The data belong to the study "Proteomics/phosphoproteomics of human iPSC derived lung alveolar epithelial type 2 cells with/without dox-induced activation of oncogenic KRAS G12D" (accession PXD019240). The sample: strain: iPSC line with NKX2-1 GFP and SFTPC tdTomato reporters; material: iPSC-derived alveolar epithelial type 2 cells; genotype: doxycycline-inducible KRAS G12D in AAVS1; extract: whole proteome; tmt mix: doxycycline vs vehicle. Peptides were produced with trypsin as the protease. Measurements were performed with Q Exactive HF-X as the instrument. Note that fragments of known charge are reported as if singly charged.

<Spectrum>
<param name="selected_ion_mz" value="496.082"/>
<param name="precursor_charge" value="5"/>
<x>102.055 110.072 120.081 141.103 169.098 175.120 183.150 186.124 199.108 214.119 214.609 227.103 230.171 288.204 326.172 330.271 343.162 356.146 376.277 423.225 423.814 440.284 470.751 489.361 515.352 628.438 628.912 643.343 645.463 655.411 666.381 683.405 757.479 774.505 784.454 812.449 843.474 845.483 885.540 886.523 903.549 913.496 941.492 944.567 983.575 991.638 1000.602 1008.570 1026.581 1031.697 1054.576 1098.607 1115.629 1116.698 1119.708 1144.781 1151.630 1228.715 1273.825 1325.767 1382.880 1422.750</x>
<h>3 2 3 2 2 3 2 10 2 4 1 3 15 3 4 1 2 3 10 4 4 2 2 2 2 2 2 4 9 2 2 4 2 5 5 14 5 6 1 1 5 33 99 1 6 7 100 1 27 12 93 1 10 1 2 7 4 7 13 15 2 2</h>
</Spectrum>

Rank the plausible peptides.
* [TMT6plex]-RAPEEELPPLDPEEIRK[TMT6plex] [near certain, 99%]

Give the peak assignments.
376.28 is y1, 645.46 is y3, 774.51 is y4, 903.55 is y5, 1000.60 is y6, 1115.63 is y7, 1228.72 is y8, 1325.77 is y9, 683.41 is b4, 812.45 is b5, 941.49 is b6, 1054.58 is b7, 1151.63 is b8, 515.35 is y2-NH3, 628.44 is y3-NH3, 757.48 is y4-NH3, 885.54 is y5-H2O, 886.52 is y5-NH3, 983.58 is y6-NH3, 1098.61 is y7-NH3, 440.28 is b2-NH3, 666.38 is b4-NH3, 655.41 is a4, 784.45 is a5, 913.50 is a6, 1026.58 is a7, 141.10 is internal AP-CO, 169.10 is internal AP, 199.11 is internal PE-CO, 227.10 is internal PE, 326.17 is internal PLD, 356.15 is internal PEE, 423.23 is internal PPLD, 102.06 is immonium E, 230.17 is tag ion

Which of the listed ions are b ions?
b4, b5, b6, b7 and b8.

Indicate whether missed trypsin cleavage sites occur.
The sequence shows 2: after R1 and R16.